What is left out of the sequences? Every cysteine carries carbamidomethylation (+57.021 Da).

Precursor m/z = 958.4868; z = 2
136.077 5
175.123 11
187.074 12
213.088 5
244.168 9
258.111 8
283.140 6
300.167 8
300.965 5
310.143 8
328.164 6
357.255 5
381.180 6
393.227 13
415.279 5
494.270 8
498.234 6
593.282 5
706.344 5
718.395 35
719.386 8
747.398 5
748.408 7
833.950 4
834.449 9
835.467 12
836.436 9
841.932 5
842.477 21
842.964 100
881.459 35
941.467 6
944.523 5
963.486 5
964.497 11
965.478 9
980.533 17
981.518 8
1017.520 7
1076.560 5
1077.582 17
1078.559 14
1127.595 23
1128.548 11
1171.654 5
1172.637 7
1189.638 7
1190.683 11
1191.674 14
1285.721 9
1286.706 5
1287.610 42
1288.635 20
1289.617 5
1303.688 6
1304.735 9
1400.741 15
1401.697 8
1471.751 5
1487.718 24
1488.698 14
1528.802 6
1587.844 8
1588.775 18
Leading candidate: GAAGATSLCFVYPLDFAR
Confidence: fairly high
Modifications: only the fixed ones
Elemental formula: C87H130N22O25S
Precursor error: +15.2 ppm
Share of listed intensity explained: 33%
Cleavages seen: 9 of 17
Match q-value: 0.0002
Annotated peaks:
136.077 5 Y immonium
175.123 11 y1+
187.074 12 none
213.088 5 none
244.168 9 none
258.111 8 none
283.140 6 none
300.167 8 a5+
300.965 5 none
310.143 8 none
328.164 6 b5+
357.255 5 none
381.180 6 none
393.227 13 y3+
415.279 5 none
494.270 8 none
498.234 6 b7-H2O+
593.282 5 none
706.344 5 none
718.395 35 y6+
719.386 8 none
747.398 5 none
748.408 7 none
833.950 4 none
834.449 9 none
835.467 12 none
836.436 9 none
841.932 5 none
842.477 21 none
842.964 100 none
881.459 35 y7+
941.467 6 none
944.523 5 none
963.486 5 y8-NH3+
964.497 11 none
965.478 9 none
980.533 17 y8+
981.518 8 none
1017.520 7 none
1076.560 5 none
1077.582 17 none
1078.559 14 none
1127.595 23 y9+
1128.548 11 none
1171.654 5 none
1172.637 7 none
1189.638 7 none
1190.683 11 none
1191.674 14 none
1285.721 9 none
1286.706 5 none
1287.610 42 y10+
1288.635 20 none
1289.617 5 none
1303.688 6 none
1304.735 9 none
1400.741 15 none
1401.697 8 none
1471.751 5 none
1487.718 24 y12+
1488.698 14 none
1528.802 6 none
1587.844 8 none
1588.775 18 y13+

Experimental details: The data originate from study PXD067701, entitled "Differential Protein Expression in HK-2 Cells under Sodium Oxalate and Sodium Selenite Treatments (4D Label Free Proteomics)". Sample: Homo sapiens. Experimental condition: strain: HK-2; material: cells; treatment: sodium oxalate. Protease: trypsin. Instrument: Q Exactive (fragmentation by HCD).